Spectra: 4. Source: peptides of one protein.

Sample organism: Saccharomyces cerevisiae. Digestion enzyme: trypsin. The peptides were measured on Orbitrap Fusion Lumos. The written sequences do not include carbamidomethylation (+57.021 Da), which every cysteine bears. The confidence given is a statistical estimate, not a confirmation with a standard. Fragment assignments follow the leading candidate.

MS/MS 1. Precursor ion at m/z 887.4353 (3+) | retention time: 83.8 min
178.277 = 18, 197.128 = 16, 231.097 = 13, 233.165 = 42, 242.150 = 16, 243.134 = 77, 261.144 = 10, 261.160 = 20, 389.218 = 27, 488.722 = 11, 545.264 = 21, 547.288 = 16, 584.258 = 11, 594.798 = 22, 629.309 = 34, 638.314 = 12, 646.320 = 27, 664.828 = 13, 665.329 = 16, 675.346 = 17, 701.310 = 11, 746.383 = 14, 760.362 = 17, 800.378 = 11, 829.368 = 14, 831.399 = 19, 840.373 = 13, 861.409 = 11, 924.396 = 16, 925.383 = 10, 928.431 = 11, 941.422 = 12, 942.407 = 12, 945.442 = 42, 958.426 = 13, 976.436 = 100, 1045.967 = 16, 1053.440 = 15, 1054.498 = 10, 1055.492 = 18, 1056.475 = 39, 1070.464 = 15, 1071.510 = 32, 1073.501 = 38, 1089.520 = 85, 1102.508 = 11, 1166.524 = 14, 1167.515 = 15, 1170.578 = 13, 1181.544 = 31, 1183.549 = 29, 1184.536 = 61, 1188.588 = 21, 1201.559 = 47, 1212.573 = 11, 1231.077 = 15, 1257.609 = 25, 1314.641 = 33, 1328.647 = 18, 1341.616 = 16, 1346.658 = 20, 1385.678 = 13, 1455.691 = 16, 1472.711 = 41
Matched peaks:
  976.436 b9
  1089.520 b10
  243.134 y2-H2O
  1184.536 y10-NH3
  1201.559 y10
  945.442 y8
  233.165 a2
  1472.711 y13
  1056.475 y9-NH3
  1073.501 y9
  1314.641 y11
  1071.510 b10-H2O
  1183.549 y10-H2O
  389.218 b3
  646.320 y5
  1257.609 b12-H2O
  1188.588 b11
  1346.658 b13
  261.160 b2
  831.399 y7
  1055.492 y9-H2O
  1328.647 b13-H2O
  760.362 y6
  675.346 b6
  547.288 b5
  1455.691 y13-NH3
  242.150 int. LQ
  746.383 b7
  231.097 int. TE
  1385.678 y12
  1170.578 b11-H2O
  958.426 b9-H2O
  861.409 b8
  261.144 y2
Hits:
1. FLQGTQADDLVSAIQQNANHFTEL 0.99

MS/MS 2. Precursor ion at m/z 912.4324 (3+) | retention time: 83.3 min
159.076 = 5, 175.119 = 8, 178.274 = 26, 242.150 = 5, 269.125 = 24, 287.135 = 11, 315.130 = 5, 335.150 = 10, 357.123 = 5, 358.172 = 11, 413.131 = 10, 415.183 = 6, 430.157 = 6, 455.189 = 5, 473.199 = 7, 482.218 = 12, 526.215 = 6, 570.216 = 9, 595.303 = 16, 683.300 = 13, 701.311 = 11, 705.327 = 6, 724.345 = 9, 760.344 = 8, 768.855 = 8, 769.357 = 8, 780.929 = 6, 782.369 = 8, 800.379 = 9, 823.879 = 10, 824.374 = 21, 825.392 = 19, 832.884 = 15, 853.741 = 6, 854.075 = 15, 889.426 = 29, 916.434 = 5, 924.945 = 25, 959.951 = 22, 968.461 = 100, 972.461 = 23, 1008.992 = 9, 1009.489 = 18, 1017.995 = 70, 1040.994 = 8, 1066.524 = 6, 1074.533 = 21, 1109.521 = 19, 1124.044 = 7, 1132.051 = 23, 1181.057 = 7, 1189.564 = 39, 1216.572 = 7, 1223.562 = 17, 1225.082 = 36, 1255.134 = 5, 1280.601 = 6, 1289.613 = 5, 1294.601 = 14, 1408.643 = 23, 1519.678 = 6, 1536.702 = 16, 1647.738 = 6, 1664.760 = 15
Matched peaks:
  968.461 y16++
  1017.995 y17++
  1189.564 y20++
  1225.082 y21++
  889.426 y14++
  924.945 y15++
  269.125 b3-H2O
  1408.643 y11
  1132.051 y19++
  972.461 y7
  959.951 y16-NH3++
  824.374 y13-NH3++
  1074.533 y18++
  825.392 y6
  1109.521 y8
  1009.489 y17-NH3++
  1223.562 y9
  1536.702 y12
  595.303 y4
  832.884 y13++
  1664.760 y13
  1294.601 y10
  683.300 b7-H2O
  482.218 y3
  287.135 b3
  358.172 b4
  701.311 b7
  823.879 y13-H2O++
  335.150 y2
  724.345 y5
  570.216 b6-H2O
  1008.992 y17-H2O++
  800.379 b8
  769.357 y12++ isotope
  760.344 y12-NH3++
  782.369 b8-H2O
  175.119 y1
  768.855 y12++
  473.199 b5
  1181.057 y20-NH3++
  1216.572 y21-NH3++
  1647.738 y13-NH3
  1519.678 y12-NH3
  415.183 int. ADDL
  1280.601 y22-NH3++
  430.157 int. QADD
  315.130 int. QAD
  242.150 int. IQ
  159.076 b2
  916.434 y15-NH3++
  455.189 b5-H2O
Hits:
1. GTQADDLVSAIQQNANHFTELFCR 0.99

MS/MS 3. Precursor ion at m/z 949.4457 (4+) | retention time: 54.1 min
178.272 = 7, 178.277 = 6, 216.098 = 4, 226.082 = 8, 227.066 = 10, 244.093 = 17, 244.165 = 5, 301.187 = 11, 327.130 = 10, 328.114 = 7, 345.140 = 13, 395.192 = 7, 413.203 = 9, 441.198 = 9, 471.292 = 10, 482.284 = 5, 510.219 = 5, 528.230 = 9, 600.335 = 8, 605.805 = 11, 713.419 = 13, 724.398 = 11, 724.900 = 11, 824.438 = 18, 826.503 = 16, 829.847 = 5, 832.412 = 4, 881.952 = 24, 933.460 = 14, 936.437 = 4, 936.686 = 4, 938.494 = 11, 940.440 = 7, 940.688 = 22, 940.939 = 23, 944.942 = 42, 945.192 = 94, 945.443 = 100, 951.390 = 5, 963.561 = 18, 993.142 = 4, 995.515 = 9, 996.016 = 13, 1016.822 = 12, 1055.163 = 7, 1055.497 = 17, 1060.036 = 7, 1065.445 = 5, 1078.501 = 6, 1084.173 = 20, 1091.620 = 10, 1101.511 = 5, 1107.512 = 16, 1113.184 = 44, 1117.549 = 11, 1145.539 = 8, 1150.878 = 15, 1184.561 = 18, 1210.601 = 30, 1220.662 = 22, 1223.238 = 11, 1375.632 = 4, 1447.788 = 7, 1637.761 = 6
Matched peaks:
  945.443 precursor-NH3++++ isotope
  945.192 precursor-NH3++++
  1113.184 y29+++
  944.942 precursor-H2O++++
  881.952 y15++
  1220.662 y10
  1084.173 y28+++
  963.561 y8
  824.438 y14++
  244.093 b2
  1055.497 y27+++ isotope
  826.503 y7
  1150.878 y30+++
  996.016 y17++ isotope
  713.419 y6
  345.140 b3
  1016.822 y26+++
  301.187 y3
  1117.549 y19++
  724.900 y12++ isotope
  938.494 y16++
  724.398 y12++
  471.292 y4
  227.066 b2-NH3
  327.130 b3-H2O
  1091.620 y9
  528.230 b5-NH3
  995.515 y17++
  441.198 b4-NH3
  600.335 y5
  226.082 b2-H2O
  328.114 b3-NH3
  1055.163 y27+++
  1060.036 y18++
  1447.788 y12
  244.165 y2
  951.390 b17-H2O++
  1065.445 b19-H2O++
  829.847 b15-H2O++
  482.284 y8++
  216.098 a2
  993.142 y25+++
Hits:
1. QDTLSSDATRNENEDENLDAENIEQHLLEK(+42.01)GPK 0.90

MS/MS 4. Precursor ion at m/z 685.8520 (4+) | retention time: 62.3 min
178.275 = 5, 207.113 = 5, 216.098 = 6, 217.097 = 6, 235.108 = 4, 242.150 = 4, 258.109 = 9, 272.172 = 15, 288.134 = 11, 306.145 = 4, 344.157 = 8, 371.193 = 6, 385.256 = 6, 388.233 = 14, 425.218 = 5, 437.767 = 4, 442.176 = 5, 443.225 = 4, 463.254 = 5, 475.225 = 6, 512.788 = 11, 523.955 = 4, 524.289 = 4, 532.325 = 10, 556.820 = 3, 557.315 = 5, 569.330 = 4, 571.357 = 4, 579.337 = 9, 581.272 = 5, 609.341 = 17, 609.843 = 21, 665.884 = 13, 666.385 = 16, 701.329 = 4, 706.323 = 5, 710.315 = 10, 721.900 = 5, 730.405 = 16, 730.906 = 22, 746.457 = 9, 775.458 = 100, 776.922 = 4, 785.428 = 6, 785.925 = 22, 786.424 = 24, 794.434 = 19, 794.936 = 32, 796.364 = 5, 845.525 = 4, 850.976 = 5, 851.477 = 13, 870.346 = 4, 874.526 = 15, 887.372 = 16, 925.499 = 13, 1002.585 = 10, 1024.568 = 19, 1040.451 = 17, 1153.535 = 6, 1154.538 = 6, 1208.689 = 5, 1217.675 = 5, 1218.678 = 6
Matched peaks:
  775.458 y7
  794.936 y14++ isotope
  786.424 y14-NH3++ isotope
  785.925 y14-NH3++
  730.906 y13++ isotope
  609.843 y11++ isotope
  794.434 y14++
  609.341 y11++
  1040.451 b8
  666.385 y12++ isotope
  730.405 y13++
  874.526 y8
  272.172 y2
  388.233 y7++
  665.884 y12++
  288.134 b3-H2O
  1002.585 y9
  710.315 b6
  579.337 y5
  258.109 int. QE
  344.157 int. SQQ
  785.428 y14-H2O++
  1154.538 b9 isotope
  371.193 int. IQE
  385.256 y3
  216.098 int. SQ
  1153.535 b9
  217.097 b2-H2O
  1218.678 y11 isotope
  557.315 y10-NH3++
  581.272 b5
  207.113 a2
  850.976 y15++
  1217.675 y11
  870.346 b7
  235.108 b2
  443.225 int. SQQV
  437.767 y8++
  242.150 int. IQ
  306.145 b3
Hits:
1. FSAFQECK(+42.01)IQELSQQVPVGHIPR 0.90

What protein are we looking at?
DNA replication licensing factor MCM7 (MCM7, P38132).

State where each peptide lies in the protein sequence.
QDTLSSDATRNENEDENLDAENIEQHLLEKGPK (30-62), FLQGTQADDLVSAIQQNANHFTEL (93-116), GTQADDLVSAIQQNANHFTELFCR (96-119), FSAFQECKIQELSQQVPVGHIPR (307-329).

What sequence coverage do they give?
Sequence coverage is 10% (83 of 845 residues).